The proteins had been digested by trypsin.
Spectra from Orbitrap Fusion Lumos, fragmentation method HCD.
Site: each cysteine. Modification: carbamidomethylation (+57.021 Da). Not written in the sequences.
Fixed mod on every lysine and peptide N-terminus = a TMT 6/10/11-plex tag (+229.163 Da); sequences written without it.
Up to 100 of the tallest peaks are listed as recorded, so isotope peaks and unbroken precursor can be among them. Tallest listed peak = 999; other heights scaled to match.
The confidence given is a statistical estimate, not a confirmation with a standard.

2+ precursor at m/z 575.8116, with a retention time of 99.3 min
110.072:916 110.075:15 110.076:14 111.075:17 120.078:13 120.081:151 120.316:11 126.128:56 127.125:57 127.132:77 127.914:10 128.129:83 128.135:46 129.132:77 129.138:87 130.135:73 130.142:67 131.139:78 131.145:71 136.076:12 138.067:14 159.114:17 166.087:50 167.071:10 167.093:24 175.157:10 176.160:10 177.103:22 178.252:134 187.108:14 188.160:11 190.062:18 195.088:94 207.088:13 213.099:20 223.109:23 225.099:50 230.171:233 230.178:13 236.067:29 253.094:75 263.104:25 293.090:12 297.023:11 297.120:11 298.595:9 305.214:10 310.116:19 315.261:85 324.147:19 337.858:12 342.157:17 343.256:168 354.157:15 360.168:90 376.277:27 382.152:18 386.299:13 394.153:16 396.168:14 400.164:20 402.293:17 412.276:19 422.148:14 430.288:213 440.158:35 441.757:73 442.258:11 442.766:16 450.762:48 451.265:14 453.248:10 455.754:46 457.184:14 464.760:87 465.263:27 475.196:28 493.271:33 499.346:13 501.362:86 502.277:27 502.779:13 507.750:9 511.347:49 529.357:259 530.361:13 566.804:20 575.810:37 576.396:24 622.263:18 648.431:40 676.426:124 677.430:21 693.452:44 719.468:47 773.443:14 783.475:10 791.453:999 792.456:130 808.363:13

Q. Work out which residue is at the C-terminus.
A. F = phenylalanine.

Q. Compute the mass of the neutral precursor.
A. 1149.609 Da, calculated as (m/z − 1.00728) × 2.

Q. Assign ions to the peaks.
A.
m/z 110.072: H immonium
m/z 111.075: H immonium M+1
m/z 120.081: F immonium
m/z 126.128: tag reporter
m/z 127.125: tag reporter
m/z 127.132: tag reporter
m/z 128.129: tag reporter
m/z 128.135: tag reporter
m/z 129.132: tag reporter
m/z 129.138: tag reporter
m/z 130.135: tag reporter
m/z 130.142: tag reporter
m/z 131.139: tag reporter
m/z 131.145: tag reporter
m/z 159.114: int. SV-CO
m/z 166.087: y1
m/z 167.093: int. HG-CO
m/z 187.108: int. SV
m/z 195.088: int. HG
m/z 223.109: y2
m/z 225.099: int. DH-CO
m/z 230.171: tag ion
m/z 253.094: int. DH
m/z 263.104: int. FD
m/z 310.116: int. DHG
m/z 315.261: a1
m/z 342.157: y3-H2O
m/z 343.256: b1
m/z 360.168: y3
m/z 400.164: int. FDH
m/z 402.293: a2
m/z 412.276: b2-H2O
m/z 430.288: b2
m/z 455.754: b6-H2O++
m/z 457.184: y4-H2O
m/z 464.760: b6++
m/z 465.263: b6++ M+1
m/z 475.196: y4
m/z 493.271: b7++
m/z 501.362: a3
m/z 511.347: b3-H2O
m/z 529.357: b3
m/z 530.361: b3 M+1
m/z 566.804: parent-H2O++
m/z 575.810: parent++
m/z 622.263: y5
m/z 648.431: a4
m/z 676.426: b4
m/z 677.430: b4 M+1
m/z 773.443: b5-H2O
m/z 791.453: b5
m/z 792.456: b5 M+1
m/z 808.363: y7

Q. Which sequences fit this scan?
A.
#1 ISVFDHGF: 0.99

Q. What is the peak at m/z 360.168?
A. The peak at m/z 360.168 comes from y3, that is, the last 3 residues (HGF), charge 1+.

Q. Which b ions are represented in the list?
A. b1, b2, b3, b4, b5, b6 and b7.

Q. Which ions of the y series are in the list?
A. y1, y2, y3, y4, y5 and y7.

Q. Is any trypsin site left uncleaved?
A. None.